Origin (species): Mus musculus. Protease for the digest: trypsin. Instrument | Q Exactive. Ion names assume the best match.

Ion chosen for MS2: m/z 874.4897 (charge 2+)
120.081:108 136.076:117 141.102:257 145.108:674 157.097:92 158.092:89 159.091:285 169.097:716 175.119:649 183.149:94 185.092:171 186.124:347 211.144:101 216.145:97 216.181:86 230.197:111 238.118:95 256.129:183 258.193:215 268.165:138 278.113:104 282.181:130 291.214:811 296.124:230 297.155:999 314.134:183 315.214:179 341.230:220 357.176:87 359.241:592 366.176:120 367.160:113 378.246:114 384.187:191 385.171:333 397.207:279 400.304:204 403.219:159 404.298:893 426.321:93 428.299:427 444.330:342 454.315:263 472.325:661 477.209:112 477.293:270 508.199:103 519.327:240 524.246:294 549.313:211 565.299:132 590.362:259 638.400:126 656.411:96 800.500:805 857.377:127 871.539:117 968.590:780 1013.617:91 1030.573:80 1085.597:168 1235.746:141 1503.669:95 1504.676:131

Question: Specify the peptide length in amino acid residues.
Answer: Length: 16 residues.

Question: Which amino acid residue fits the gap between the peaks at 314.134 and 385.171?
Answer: The distance between the peaks is 71.037, which fits the residue mass of alanine (A), 71.037.

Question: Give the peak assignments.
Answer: y1 +K[+144.1021] 291.214, y2 +L 404.298, y3 +D 519.327, y4 +A 590.362, y6 +PL 800.500, y7 +A 871.539, y8 +P 968.590, y11 +PAV 1235.746, b3 +[+42.0106]-SSP 314.134, b4 +A 385.171, b3-H2O 296.124, b4-H2O 367.160, a4 357.176, SPA-H2O internal 238.118, SPA internal 256.129, PAV internal 268.165, APL internal 282.181, PAQ internal 297.155, SPAQ internal 384.187, PLAD internal 397.207, PAPLAD internal 565.299, intact tag 145.108

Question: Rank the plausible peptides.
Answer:
1. [+42.0106]-SSPAQPAVPAPLADLK[+144.1021]	0.99